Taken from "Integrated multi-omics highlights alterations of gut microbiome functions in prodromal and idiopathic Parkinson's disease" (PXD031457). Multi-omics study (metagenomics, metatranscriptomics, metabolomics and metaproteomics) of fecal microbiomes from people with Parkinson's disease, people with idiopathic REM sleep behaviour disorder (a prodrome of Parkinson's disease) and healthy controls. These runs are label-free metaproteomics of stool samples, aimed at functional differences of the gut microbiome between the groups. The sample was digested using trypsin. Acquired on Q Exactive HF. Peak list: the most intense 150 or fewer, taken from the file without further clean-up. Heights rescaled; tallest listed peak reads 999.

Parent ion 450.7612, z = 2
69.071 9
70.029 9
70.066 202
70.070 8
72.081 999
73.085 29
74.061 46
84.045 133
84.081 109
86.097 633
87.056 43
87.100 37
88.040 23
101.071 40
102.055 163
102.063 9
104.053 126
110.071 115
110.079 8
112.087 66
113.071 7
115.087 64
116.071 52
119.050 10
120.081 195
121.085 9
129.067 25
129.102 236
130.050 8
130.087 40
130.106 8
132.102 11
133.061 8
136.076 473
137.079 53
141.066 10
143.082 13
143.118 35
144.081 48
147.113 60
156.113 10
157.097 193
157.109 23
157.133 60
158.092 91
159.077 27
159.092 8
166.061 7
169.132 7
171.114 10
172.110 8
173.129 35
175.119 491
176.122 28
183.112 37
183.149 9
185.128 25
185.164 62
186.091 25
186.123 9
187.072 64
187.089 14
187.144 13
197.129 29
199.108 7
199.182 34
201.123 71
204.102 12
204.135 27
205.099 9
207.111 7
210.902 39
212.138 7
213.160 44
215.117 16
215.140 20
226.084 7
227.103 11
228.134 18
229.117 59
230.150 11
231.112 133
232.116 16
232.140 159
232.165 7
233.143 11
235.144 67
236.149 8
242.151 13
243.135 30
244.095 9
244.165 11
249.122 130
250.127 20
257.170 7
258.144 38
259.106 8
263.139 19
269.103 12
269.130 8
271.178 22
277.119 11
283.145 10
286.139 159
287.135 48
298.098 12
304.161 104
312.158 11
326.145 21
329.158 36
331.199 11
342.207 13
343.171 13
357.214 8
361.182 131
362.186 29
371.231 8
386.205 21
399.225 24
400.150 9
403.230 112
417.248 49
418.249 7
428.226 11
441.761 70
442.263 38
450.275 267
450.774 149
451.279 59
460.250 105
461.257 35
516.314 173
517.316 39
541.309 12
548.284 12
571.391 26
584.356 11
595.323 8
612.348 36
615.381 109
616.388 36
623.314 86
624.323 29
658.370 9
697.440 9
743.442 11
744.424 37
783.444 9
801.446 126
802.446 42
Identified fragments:
  175.119 y1
  304.161 y2
  403.230 y3
  516.314 y4
  615.381 y5
  744.424 y6
  801.446 y7
  157.097 b2
  286.139 b3
  157.109 y1-H2O
  158.092 y1-NH3
  287.135 y2-NH3
  386.205 y3-NH3
  129.102 a2
  258.144 a3
  159.077 internal GE-CO
  185.164 internal VL-CO
  187.072 internal GE
  201.123 internal EV-CO
  213.160 internal VL
  229.117 internal EV
  399.225 internal GEVL
  72.081 immonium V
  84.045 immonium E-H2O
  86.097 immonium L/I
  102.055 immonium E
  112.087 immonium R-NH3
  73.085 immonium V isotope
  87.100 immonium L/I isotope
  130.106 a2 isotope
  176.122 y1 isotope
  517.316 y4 isotope
  616.388 y5 isotope
  802.446 y7 isotope
What it could be:
  VGEVLVER - 99%
Theoretical neutral mass: 899.5076 Da | Mass error: +0.2 ppm | Share of listed intensity explained: 50% | Cleavages seen: 7 of 7 | Measured neutral mass: 899.508 Da | Stretches of unproven order: none